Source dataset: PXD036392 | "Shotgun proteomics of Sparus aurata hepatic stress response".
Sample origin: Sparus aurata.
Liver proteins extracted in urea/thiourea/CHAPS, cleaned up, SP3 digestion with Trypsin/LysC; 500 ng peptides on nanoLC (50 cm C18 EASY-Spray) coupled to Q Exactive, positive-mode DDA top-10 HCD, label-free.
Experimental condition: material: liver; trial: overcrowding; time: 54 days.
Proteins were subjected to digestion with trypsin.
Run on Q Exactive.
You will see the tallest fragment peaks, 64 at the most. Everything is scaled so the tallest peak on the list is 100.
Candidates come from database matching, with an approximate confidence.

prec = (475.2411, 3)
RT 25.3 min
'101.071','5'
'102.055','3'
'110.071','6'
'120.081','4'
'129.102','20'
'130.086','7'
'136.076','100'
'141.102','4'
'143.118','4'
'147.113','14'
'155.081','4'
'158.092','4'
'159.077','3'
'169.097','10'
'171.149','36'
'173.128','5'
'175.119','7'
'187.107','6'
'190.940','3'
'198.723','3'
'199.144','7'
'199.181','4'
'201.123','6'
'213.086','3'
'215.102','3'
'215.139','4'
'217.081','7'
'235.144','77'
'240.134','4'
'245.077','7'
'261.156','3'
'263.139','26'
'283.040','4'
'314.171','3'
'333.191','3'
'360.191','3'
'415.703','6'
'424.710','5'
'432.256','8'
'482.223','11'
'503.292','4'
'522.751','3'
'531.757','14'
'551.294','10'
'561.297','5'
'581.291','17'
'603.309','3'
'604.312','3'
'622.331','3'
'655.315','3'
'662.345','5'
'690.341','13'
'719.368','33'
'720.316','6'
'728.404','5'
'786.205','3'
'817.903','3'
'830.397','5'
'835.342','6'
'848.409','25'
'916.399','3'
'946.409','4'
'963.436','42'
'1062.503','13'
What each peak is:
102.055: Imm-E
129.102: y1-H2O+
130.086: y1-NH3+
136.076: Imm-Y
147.113: y1+
159.077: int(GT)
171.149: int(VV-CO)
187.107: int(VD-CO)
199.144: int(VV)
215.102: int(VD)
217.081: int(DE-CO)
235.144: a2+
245.077: int(DE)
263.139: b2+
314.171: int(VVD)
360.191: y6++
415.703: y7-H2O++
424.710: y7++
432.256: y3+
482.223: y8++
522.751: y9-H2O++
531.757: y9++
561.297: y4+
581.291: y10++
662.345: y5+
719.368: y6+
830.397: y7-H2O+
848.409: y7+
946.409: y8-NH3+
963.436: y8+
1062.503: y9+
Putative peptide: VYVVDEGTEREK - 0.99
Precursor error: +1.7 ppm
Explained intensity: 77%
Order not fixed by the main ion series: V1-Y2, R10-E11